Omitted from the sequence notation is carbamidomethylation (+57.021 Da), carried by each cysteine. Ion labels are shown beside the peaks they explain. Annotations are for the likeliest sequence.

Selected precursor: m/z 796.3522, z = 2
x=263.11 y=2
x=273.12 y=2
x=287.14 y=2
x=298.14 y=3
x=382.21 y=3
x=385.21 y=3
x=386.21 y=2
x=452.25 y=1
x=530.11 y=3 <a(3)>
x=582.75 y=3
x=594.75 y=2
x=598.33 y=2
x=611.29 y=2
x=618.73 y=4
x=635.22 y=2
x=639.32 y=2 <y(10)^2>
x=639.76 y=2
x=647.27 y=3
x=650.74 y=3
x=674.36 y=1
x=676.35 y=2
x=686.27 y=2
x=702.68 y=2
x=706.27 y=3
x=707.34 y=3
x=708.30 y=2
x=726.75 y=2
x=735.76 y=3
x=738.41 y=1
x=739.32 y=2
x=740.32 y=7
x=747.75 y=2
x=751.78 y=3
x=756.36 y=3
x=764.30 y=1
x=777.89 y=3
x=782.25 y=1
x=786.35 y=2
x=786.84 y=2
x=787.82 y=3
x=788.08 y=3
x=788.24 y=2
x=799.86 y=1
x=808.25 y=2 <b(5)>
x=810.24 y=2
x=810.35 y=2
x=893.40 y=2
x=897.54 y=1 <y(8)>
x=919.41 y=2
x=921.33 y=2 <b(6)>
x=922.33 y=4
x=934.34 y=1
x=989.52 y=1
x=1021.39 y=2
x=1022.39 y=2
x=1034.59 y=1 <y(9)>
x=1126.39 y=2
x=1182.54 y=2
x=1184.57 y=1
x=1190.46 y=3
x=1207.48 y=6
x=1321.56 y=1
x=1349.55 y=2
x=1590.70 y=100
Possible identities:
* AY(ph)Y(ph)HLLEQVAPK, fairly confident
Formula: C68H104N16O24P2 | Monoisotopic mass: 1590.6885 Da | Precursor error: +0.9 ppm | Cleavages seen: 5 of 11 | Neutral mass: 1590.690 Da | Order not fixed by the main ion series: A1-Y2, E7-K12

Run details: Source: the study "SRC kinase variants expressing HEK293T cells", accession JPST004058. organism=Homo sapiens. The sample: strain: HEK293T; material: cell lysate; extract: TiO2 phosphopeptide enrichment. The digesting enzyme was trypsin.